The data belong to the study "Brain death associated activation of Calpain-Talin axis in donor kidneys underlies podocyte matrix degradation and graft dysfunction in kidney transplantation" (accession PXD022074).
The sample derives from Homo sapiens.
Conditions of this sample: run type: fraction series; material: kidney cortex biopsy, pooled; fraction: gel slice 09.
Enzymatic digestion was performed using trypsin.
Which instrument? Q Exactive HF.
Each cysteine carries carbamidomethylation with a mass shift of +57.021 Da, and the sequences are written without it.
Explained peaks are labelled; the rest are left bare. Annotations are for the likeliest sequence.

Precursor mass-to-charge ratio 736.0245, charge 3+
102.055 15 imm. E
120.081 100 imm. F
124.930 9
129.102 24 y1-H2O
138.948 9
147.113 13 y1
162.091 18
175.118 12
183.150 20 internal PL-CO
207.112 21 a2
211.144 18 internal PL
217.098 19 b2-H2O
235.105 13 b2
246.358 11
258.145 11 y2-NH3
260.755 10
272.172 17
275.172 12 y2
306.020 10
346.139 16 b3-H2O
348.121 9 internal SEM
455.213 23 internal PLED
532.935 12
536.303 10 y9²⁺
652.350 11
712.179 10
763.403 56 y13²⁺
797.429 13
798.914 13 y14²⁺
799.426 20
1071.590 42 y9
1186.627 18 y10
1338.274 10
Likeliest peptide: FSEMDAPLEDPVTKEEIQK 90%
Molecular formula: C96H152N22O35S; Calculated mass: 2205.0511 Da; Backbone bonds with an ion: 7 of 18; Protein's organism: Homo sapiens